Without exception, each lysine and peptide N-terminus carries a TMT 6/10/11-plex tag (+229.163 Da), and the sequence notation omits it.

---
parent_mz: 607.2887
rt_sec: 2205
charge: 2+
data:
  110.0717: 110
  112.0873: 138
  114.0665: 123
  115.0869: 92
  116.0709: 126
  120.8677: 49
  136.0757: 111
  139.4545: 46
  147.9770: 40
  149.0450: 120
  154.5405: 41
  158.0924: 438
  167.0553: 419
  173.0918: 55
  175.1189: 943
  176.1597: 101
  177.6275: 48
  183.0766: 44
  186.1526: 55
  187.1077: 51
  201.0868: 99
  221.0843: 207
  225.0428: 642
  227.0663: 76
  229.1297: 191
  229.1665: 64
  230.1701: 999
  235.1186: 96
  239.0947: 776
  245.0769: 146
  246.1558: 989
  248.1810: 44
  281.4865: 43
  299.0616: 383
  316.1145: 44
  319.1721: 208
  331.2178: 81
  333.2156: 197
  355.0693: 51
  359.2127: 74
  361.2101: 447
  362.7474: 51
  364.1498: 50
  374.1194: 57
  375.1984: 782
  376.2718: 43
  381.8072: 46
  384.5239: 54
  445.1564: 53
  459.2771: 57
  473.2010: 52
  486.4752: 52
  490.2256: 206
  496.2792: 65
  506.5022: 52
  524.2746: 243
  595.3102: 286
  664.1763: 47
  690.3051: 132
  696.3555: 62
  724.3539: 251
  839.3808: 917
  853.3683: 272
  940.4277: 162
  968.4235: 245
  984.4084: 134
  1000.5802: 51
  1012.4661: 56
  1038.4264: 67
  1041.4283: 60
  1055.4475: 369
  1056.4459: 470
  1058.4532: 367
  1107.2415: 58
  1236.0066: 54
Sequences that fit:
1. MYAEDEAR (99%)
Elemental formula: C48[13C]4H81N12[15N]O18S | Monoisotopic mass: 1212.5648 Da | Precursor error: -1.6 ppm | Source protein: Acylphosphatase-2 (ACYP2, P00818) | Species: Equus caballus | Order not fixed by the main ion series: none
Explained peaks: 112.09 imm. R-NH3; 136.08 imm. Y; 158.09 y1-NH3; 173.09 internal AE-CO; 175.12 y1; 183.08 internal AE-H2O; 201.09 internal AE; 227.07 internal ED-H2O; 229.13 y2-NH3; 230.17 whole tag; 245.08 internal ED; 246.16 y2; 316.11 internal AED; 333.22 a1; 361.21 b1; 364.15 internal YAE; 374.12 internal EDE; 375.20 y3; 445.16 internal AEDE; 473.20 y4-NH3; 490.23 y4; 496.28 a2; 524.27 b2; 595.31 b3; 690.31 y6; 696.36 a4; 724.35 b4; 839.38 b5; 853.37 y7; 940.43 a6; 968.42 b6

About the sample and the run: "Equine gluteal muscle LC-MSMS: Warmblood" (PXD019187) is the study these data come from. Sample organism: Equus caballus. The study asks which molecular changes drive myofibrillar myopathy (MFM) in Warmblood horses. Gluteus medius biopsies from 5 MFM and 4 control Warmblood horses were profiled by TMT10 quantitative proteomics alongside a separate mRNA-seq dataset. Recorded for this sample: strain: Warmblood; material: gluteus medius muscle; mixed groups: myofibrillar myopathy and control horses in one TMT10 set; extract: RIPA buffer protein extract, tryptic peptides. Proteins were subjected to digestion with trypsin. Instrument: Q Exactive HF.